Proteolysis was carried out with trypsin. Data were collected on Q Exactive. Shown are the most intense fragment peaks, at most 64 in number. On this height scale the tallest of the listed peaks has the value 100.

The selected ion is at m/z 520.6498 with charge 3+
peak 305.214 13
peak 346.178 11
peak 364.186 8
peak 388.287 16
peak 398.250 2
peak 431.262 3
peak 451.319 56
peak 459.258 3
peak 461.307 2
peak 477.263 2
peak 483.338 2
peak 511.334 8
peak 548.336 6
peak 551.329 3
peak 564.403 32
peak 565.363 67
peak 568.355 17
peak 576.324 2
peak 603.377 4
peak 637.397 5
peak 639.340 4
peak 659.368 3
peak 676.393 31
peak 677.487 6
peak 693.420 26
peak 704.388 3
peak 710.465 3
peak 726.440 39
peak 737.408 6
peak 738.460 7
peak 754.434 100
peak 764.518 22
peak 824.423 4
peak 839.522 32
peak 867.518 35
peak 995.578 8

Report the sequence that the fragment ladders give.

Precursor record: m/z 520.6498 | charge 3+ | neutral mass 1558.928 Da.

Reading the y ions from the C-terminus, with water plus a proton (19.018) as the start:
y1 451.319: +432.301 = K(+304.21)
y2 565.363: +114.044 = N
y3 693.420: +128.057 = Q
Whole peptide (MH+) minus the last y ion: 866.51 = residues left unassigned

Reading the b ions from the N-terminus, with a proton (1.007) as the start:
b? 398.250: +397.243 = residues left unassigned
b? 511.334: +113.084 = L/I
b? 568.355: +57.021 = G
b? 754.434: +186.079 = W
b? 867.518: +113.084 = L/I
b? 995.578: +128.060 = Q
From the last b ion up to MH+ less water: 546.35 = perhaps K(+304.21) + N (order unknown)

Together the steps give [gap 397.243]LGWLQNK(+304.21), with each open stretch written as its mass. Mass does not tell L from I, so L stands for either.

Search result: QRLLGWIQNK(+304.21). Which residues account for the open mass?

- QRL: calculated 397.244, observed 397.243
Its calculated mass is 1558.927 Da, and the precursor gives 1558.928.

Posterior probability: 0.99
Explained peaks:
- whole tag, 305.214
- b3+, 398.250
- y1+, 451.319
- a4+, 483.338
- b4+, 511.334
- y2-NH3+, 548.336
- b5-NH3+, 551.329
- y2+, 565.363
- b5+, 568.355
- y3-NH3+, 676.393
- y3+, 693.420
- a6+, 726.440
- b6-NH3+, 737.408
- b6+, 754.434
- a7+, 839.522
- b7+, 867.518
- b8+, 995.578